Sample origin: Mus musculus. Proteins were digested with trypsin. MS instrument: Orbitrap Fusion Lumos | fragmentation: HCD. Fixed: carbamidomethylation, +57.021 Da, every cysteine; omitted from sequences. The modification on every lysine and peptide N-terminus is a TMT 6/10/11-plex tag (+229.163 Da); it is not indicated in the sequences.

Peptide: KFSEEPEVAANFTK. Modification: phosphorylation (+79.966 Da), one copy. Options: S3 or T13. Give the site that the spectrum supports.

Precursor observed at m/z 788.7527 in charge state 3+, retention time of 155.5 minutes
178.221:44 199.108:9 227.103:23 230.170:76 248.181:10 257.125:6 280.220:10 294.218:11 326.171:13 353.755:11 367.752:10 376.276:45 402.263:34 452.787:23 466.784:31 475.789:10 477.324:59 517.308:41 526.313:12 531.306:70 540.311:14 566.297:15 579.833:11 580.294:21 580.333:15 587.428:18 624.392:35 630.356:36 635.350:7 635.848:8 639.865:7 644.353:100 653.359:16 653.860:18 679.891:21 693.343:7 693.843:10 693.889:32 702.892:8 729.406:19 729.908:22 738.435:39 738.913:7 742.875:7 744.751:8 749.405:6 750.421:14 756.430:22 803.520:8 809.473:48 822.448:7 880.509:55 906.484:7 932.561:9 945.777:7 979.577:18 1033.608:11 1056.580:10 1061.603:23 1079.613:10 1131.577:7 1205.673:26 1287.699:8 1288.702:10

S3 is the site: KFS(ph)EEPEVAANFTK. Compatible with y2 at 477.324, y5 at 809.473 and y6 at 880.509: S3. Not compatible: T13.

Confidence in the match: almost certain, 99%
Assignments: 199.108 internal EP-CO, 227.103 internal EP, 230.170 tag ion, 257.125 internal AAN, 294.218 b1++, 326.171 internal PEV, 367.752 b2++, 376.276 y1, 402.263 b3-H3PO4++, 466.784 b4-H3PO4++, 477.324 y2, 531.306 b5-H3PO4++, 579.833 b6-H3PO4++, 580.294 b5++, 580.333 b6-H3PO4++ M+1, 587.428 b1, 624.392 y3, 644.353 b7-H3PO4++, 693.343 b7++, 693.843 b7++ M+1, 693.889 b8-H3PO4++, 729.406 b9-H3PO4++, 729.908 b9-H3PO4++ M+1, 738.435 y4, 742.875 b8++, 803.520 b3-H3PO4, 809.473 y5, 880.509 y6, 932.561 b4-H3PO4, 979.577 y7, 1061.603 b5-H3PO4, 1205.673 y9, 1287.699 b7-H3PO4, 1288.702 b7-H3PO4 M+1